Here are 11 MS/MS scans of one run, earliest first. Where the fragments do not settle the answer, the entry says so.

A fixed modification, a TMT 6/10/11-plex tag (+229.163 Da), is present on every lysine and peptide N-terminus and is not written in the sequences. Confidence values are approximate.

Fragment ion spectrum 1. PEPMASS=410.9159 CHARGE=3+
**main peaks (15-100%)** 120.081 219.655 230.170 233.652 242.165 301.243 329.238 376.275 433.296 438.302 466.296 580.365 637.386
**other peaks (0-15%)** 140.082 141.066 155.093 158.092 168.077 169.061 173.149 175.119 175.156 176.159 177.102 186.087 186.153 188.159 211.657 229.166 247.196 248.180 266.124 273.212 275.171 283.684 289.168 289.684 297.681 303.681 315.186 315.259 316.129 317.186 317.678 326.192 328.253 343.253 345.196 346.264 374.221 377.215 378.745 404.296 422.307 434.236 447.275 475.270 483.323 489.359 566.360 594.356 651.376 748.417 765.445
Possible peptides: no confident match

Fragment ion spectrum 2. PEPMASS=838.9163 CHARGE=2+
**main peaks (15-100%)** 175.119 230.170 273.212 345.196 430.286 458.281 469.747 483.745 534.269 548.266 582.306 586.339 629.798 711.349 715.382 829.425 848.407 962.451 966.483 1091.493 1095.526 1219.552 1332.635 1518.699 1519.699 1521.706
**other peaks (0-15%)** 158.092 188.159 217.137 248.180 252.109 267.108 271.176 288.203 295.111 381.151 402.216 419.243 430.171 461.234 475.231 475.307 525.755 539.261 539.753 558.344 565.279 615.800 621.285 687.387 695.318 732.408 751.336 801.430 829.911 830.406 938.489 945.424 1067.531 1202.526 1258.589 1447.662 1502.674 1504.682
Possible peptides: {"DLQENHEYMIR": 0.99}
Calculated monoisotopic mass: 1675.8191 Da; Cleavages seen: 10 of 10
Peaks accounted for: 175.119 is y1, 288.203 is y2, 419.243 is y3, 582.306 is y4, 711.349 is y5, 848.407 is y6, 962.451 is y7, 1091.493 is y8, 1219.552 is y9, 1332.635 is y10, 345.196 is b1, 458.281 is b2, 586.339 is b3, 715.382 is b4, 829.425 is b5, 966.483 is b6, 483.745 is b6 2+, 1095.526 is b7, 548.266 is b7 2+, 1258.589 is b8, 629.798 is b8 2+, 695.318 is b9 2+, 158.092 is y1-NH3, 271.176 is y2-NH3, 402.216 is y3-NH3, 565.279 is y4-NH3, 945.424 is y7-NH3, 1202.526 is y9-NH3, 475.231 is b6-NH3 2+, 539.261 is b7-H2O 2+, 539.753 is b7-NH3 2+, 621.285 is b8-NH3 2+, 430.286 is a2, 558.344 is a3, 687.387 is a4, 801.430 is a5, 938.489 is a6, 1067.531 is a7, 829.911 is precursor-H2O 2+, 830.406 is precursor-NH3 2+, 252.109 is int(NH), 267.108 is int(HE), 295.111 is int(YM), 381.151 is int(ENH), 430.171 is int(HEY), 230.170 is cleaved tag

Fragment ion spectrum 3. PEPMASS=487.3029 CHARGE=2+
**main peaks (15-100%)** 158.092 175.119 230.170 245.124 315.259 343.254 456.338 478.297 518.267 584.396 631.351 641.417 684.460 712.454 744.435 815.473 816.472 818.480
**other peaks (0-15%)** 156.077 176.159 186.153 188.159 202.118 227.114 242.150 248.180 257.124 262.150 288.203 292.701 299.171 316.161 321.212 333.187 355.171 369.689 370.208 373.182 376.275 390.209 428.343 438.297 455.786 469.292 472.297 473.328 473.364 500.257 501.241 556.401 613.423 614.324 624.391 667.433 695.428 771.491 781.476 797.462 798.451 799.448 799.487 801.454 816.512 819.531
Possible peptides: {"LLQGASR": 0.95}
Calculated monoisotopic mass: 972.5919 Da; Cleavages seen: 6 of 6
Peaks accounted for: 175.119 is y1, 262.150 is y2, 333.187 is y3, 390.209 is y4, 518.267 is y5, 631.351 is y6, 343.254 is b1, 456.338 is b2, 584.396 is b3, 641.417 is b4, 712.454 is b5, 799.487 is b6, 158.092 is y1-NH3, 245.124 is y2-NH3, 316.161 is y3-NH3, 373.182 is y4-NH3, 500.257 is y5-H2O, 501.241 is y5-NH3, 614.324 is y6-NH3, 624.391 is b4-NH3, 695.428 is b5-NH3, 781.476 is b6-H2O, 315.259 is a1, 428.343 is a2, 556.401 is a3, 613.423 is a4, 684.460 is a5, 771.491 is a6, 478.297 is precursor-H2O 2+, 242.150 is int(LQ), 257.124 is int(QGA), 299.171 is int(LQG), 370.208 is int(LQGA), 230.170 is cleaved tag

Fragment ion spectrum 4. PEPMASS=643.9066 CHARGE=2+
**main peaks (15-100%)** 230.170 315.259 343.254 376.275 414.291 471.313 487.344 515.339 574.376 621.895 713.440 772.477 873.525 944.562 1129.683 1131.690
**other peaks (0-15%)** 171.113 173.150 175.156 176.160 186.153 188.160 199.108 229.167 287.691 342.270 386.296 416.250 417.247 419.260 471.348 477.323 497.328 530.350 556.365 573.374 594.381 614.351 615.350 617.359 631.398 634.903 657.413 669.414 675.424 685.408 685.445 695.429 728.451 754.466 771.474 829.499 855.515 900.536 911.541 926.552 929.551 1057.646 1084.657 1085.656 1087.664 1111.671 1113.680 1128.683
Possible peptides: {"LATPTPTK": 0.99}
Calculated monoisotopic mass: 1285.8011 Da; Cleavages seen: 7 of 7
Peaks accounted for: 376.275 is y1, 477.323 is y2, 574.376 is y3, 675.424 is y4, 772.477 is y5, 873.525 is y6, 944.562 is y7, 343.254 is b1, 414.291 is b2, 515.339 is b3, 713.440 is b5, 911.541 is b7, 556.365 is y3-H2O, 657.413 is y4-H2O, 754.466 is y5-H2O, 855.515 is y6-H2O, 926.552 is y7-H2O, 497.328 is b3-H2O, 594.381 is b4-H2O, 695.429 is b5-H2O, 315.259 is a1, 386.296 is a2, 487.344 is a3, 685.445 is a5, 634.903 is precursor-H2O 2+, 171.113 is int(TP-CO), 199.108 is int(TP), 230.170 is cleaved tag

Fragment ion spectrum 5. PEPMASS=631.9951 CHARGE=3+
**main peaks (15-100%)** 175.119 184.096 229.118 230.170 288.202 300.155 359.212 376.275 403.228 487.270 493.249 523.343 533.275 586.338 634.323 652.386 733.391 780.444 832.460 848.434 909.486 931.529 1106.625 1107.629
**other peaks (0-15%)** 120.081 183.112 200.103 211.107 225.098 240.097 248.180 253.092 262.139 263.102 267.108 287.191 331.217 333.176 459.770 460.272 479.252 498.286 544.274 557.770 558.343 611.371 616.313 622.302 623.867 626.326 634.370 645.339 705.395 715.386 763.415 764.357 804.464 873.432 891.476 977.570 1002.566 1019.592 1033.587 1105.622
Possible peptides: {"EQVFDHEQEFK": 0.99}
Calculated monoisotopic mass: 1892.9674 Da; Cleavages seen: 9 of 10
Peaks accounted for: 376.275 is y1, 523.343 is y2, 652.386 is y3, 780.444 is y4, 909.486 is y5, 359.212 is b1, 487.270 is b2, 586.338 is b3, 848.434 is b5, 493.249 is b6 2+, 557.770 is b7 2+, 634.370 is y3-H2O, 763.415 is y4-NH3, 891.476 is y5-H2O, 331.217 is a1, 558.343 is a3, 120.081 is Imm-F, 230.170 is cleaved tag

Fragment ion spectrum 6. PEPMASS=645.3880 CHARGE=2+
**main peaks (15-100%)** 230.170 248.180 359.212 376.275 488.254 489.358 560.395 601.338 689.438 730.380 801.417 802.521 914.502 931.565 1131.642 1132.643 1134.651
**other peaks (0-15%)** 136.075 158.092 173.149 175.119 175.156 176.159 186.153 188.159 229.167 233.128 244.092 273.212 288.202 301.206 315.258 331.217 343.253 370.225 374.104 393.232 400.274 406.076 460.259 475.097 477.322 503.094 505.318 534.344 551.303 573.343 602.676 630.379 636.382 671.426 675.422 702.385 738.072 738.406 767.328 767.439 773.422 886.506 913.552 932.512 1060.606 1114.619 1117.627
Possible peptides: {"EELEALK": 0.55, "EELEAIK": 0.40}
These differ only by I and L, which have the same mass.
Peaks accounted for, taking the likeliest candidate: 376.275 is y1, 489.358 is y2, 560.395 is y3, 689.438 is y4, 802.521 is y5, 931.565 is y6, 359.212 is b1, 488.254 is b2, 601.338 is b3, 730.380 is b4, 801.417 is b5, 914.502 is b6, 671.426 is y4-H2O, 913.552 is y6-H2O, 331.217 is a1, 460.259 is a2, 573.343 is a3, 702.385 is a4, 773.422 is a5, 886.506 is a6, 636.382 is precursor-H2O 2+, 230.170 is cleaved tag

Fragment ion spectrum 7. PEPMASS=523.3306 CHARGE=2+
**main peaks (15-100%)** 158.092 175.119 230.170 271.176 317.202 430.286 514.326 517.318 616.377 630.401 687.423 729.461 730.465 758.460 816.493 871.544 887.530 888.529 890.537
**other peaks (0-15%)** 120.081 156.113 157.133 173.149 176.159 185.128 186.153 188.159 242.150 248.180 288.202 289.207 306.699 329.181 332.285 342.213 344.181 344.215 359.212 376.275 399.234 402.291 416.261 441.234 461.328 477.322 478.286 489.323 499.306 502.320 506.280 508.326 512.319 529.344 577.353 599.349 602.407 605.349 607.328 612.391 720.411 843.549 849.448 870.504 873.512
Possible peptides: {"SISLGALR": 0.99}
Calculated monoisotopic mass: 1044.6494 Da; Cleavages seen: 7 of 7
Peaks accounted for: 175.119 is y1, 288.202 is y2, 416.261 is y4, 529.344 is y5, 616.377 is y6, 729.461 is y7, 317.202 is b1, 430.286 is b2, 517.318 is b3, 630.401 is b4, 687.423 is b5, 758.460 is b6, 871.544 is b7, 158.092 is y1-NH3, 271.176 is y2-NH3, 342.213 is y3-NH3, 399.234 is y4-NH3, 512.319 is y5-NH3, 599.349 is y6-NH3, 499.306 is b3-H2O, 612.391 is b4-H2O, 289.207 is a1, 402.291 is a2, 489.323 is a3, 602.407 is a4, 730.465 is a6, 843.549 is a7, 514.326 is precursor-H2O 2+, 157.133 is int(AL-CO), 185.128 is int(AL), 242.150 is int(LGA), 329.181 is int(SLGA), 230.170 is cleaved tag

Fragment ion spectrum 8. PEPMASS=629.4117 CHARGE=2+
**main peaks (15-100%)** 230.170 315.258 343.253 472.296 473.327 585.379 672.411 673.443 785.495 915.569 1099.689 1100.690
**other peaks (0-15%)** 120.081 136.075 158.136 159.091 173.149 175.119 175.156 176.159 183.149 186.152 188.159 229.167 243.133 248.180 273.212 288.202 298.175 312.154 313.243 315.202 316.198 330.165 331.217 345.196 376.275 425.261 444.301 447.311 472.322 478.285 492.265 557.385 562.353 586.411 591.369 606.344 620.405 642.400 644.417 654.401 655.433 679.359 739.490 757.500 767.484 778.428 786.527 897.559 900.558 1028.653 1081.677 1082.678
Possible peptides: {"IELSLPK": 0.95}
Calculated monoisotopic mass: 1256.8110 Da; Cleavages seen: 6 of 6
Peaks accounted for: 376.275 is y1, 473.327 is y2, 586.411 is y3, 673.443 is y4, 786.527 is y5, 915.569 is y6, 343.253 is b1, 472.296 is b2, 585.379 is b3, 672.411 is b4, 785.495 is b5, 655.433 is y4-H2O, 897.559 is y6-H2O, 654.401 is b4-H2O, 767.484 is b5-H2O, 315.258 is a1, 444.301 is a2, 557.385 is a3, 644.417 is a4, 757.500 is a5, 620.405 is precursor-H2O 2+, 243.133 is int(EL), 298.175 is int(SLP), 312.154 is int(ELS-H2O), 330.165 is int(ELS), 230.170 is cleaved tag

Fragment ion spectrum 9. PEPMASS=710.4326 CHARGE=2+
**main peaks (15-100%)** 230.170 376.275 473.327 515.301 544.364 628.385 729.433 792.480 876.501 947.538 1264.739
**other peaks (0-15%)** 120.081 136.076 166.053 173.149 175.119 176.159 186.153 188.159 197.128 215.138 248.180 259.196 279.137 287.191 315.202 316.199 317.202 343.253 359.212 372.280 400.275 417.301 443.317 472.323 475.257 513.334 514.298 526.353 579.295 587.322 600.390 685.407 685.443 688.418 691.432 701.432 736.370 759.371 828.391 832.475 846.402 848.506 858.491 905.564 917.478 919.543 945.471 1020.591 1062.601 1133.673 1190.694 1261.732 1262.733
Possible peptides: {"GLDITFAPK": 0.99}
Calculated monoisotopic mass: 1418.8539 Da; Cleavages seen: 8 of 8
Peaks accounted for: 376.275 is y1, 473.327 is y2, 544.364 is y3, 691.432 is y4, 792.480 is y5, 905.564 is y6, 1020.591 is y7, 1133.673 is y8, 287.191 is b1, 400.275 is b2, 515.301 is b3, 628.385 is b4, 729.433 is b5, 876.501 is b6, 947.538 is b7, 526.353 is y3-H2O, 858.491 is b6-H2O, 259.196 is a1, 372.280 is a2, 600.390 is a4, 848.506 is a6, 919.543 is a7, 701.432 is precursor-H2O 2+, 197.128 is int(IT-H2O), 215.138 is int(IT), 120.081 is Imm-F, 230.170 is cleaved tag

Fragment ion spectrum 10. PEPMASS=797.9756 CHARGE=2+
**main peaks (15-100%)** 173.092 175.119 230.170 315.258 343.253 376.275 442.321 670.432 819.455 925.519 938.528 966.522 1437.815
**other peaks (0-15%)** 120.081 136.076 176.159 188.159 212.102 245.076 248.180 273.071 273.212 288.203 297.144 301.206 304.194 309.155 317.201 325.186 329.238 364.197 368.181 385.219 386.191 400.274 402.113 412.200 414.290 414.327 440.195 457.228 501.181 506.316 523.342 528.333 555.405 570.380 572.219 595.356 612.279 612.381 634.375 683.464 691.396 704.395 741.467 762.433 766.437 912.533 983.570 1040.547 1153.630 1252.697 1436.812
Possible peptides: {"LVIDAGNAPINLR": 0.99}
Calculated monoisotopic mass: 1593.9405 Da; Cleavages seen: 9 of 12
Peaks accounted for: 175.119 is y1, 288.203 is y2, 612.381 is y5, 925.519 is y9, 1040.547 is y10, 1153.630 is y11, 1252.697 is y12, 343.253 is b1, 442.321 is b2, 555.405 is b3, 670.432 is b4, 741.467 is b5, 912.533 is b7, 983.570 is b8, 385.219 is y3-NH3, 595.356 is y5-NH3, 315.258 is a1, 414.327 is a2, 325.186 is int(PIN), 230.170 is cleaved tag

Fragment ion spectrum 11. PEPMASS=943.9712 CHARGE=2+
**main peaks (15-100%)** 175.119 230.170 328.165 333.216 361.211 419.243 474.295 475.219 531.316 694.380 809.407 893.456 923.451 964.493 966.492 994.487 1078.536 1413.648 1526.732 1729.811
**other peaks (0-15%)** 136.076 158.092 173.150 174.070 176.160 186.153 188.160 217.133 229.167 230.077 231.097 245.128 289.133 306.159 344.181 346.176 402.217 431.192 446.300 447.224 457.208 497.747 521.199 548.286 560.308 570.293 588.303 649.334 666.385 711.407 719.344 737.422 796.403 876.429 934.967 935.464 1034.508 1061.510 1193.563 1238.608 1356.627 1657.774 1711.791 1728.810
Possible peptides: {"MLGYDNAPFTELMR": 0.99}
Calculated monoisotopic mass: 1885.9269 Da; Cleavages seen: 13 of 13
Peaks accounted for: 175.119 is y1, 306.159 is y2, 419.243 is y3, 548.286 is y4, 649.334 is y5, 796.403 is y6, 893.456 is y7, 964.493 is y8, 1078.536 is y9, 1193.563 is y10, 1356.627 is y11, 1413.648 is y12, 1526.732 is y13, 361.211 is b1, 474.295 is b2, 531.316 is b3, 694.380 is b4, 809.407 is b5, 923.451 is b6, 994.487 is b7, 1238.608 is b9, 158.092 is y1-NH3, 289.133 is y2-NH3, 402.217 is y3-NH3, 876.429 is y7-NH3, 1061.510 is y9-NH3, 333.216 is a1, 446.300 is a2, 666.385 is a4, 966.492 is a7, 934.967 is precursor-H2O 2+, 935.464 is precursor-NH3 2+, 217.133 is int(PF-CO), 230.077 is int(DN), 231.097 is int(TE), 245.128 is int(PF), 328.165 is int(PFT-H2O), 344.181 is int(TEL), 346.176 is int(PFT), 475.219 is int(PFTE), 588.303 is int(PFTEL), 719.344 is int(PFTELM), 136.076 is Imm-Y, 230.170 is cleaved tag

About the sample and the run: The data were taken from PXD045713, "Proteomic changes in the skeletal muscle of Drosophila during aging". Taxonomy: Drosophila melanogaster. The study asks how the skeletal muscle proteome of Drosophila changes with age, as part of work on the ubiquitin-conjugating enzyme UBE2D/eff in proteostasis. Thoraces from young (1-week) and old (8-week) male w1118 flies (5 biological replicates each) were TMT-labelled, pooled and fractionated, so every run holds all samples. Sample details: run type: fraction series; strain: w1118; material: thorax (skeletal muscle), male; mixed conditions: age 1 week and 8 weeks; fraction: 2. Cleaved with trypsin. For these measurements the instrument was Orbitrap Fusion and fragmentation was done by HCD.